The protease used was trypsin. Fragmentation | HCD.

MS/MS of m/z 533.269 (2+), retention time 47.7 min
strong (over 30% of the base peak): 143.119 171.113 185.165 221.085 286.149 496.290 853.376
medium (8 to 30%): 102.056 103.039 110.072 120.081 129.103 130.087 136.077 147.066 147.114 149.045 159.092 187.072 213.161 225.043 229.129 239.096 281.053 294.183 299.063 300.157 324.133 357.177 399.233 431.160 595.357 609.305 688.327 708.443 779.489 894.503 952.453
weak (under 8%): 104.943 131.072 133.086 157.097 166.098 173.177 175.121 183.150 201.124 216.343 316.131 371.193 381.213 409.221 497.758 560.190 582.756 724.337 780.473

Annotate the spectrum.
{"147.114": "y1 +K", "294.183": "y2 +F", "609.305": "y4 +WE", "724.337": "y5 +D", "853.376": "y6 +E", "952.453": "y7 +V", "213.161": "b2 +IV", "129.103": "y1-H2O", "130.087": "y1-NH3", "185.165": "a2", "431.160": "internal-EDW", "102.056": "imm. E", "120.081": "imm. F", "159.092": "imm. W"}

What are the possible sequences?
IVEDWEFK (almost certain)

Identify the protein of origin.
Mitochondrial distribution and morphology protein 32 (MDM32, Q12171), residues 589 to 596.

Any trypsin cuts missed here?
None.